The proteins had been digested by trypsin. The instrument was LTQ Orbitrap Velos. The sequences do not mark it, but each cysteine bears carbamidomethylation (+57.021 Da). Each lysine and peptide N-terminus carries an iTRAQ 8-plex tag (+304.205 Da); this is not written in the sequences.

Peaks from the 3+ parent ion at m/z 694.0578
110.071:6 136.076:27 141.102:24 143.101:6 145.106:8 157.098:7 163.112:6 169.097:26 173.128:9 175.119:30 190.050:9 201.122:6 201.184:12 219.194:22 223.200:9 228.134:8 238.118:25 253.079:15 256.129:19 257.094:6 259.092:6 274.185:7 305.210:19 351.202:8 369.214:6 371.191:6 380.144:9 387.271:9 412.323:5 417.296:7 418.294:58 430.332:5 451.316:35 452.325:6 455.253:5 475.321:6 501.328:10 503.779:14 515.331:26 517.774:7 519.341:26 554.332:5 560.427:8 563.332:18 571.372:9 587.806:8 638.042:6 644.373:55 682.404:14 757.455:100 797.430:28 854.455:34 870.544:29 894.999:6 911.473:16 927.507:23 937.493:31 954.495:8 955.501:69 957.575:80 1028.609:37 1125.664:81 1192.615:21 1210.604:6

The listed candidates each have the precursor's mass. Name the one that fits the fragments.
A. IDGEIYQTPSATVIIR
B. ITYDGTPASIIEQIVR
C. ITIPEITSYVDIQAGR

B, which is ITYDGTPASIIEQIVR. b and y ions that find a matching peak: 3 for A, 18 for B and 3 for C.

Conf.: 99%
Ions assigned:
* 136.08 = Imm-Y
* 141.10 = PA-CO internal
* 169.10 = PA internal
* 173.13 = SI-CO internal
* 175.12 = y1
* 201.12 = SI internal
* 238.12 = GTP-H2O internal
* 256.13 = GTP internal
* 274.19 = y2
* 305.21 = cleaved tag
* 369.21 = PASI internal
* 371.19 = IEQ internal
* 380.14 = TYD internal
* 387.27 = y3
* 418.29 = b1
* 501.33 = b2-H2O
* 515.33 = y4
* 519.34 = b2
* 554.33 = y10-H2O 2+
* 563.33 = y10 2+
* 644.37 = y5
* 682.40 = b3
* 757.46 = y6
* 797.43 = b4
* 854.46 = b5
* 870.54 = y7
* 927.51 = a6
* 937.49 = b6-H2O
* 955.50 = b6
* 957.58 = y8
* 1028.61 = y9
* 1125.66 = y10
* 1192.62 = b9-H2O
* 1210.60 = b9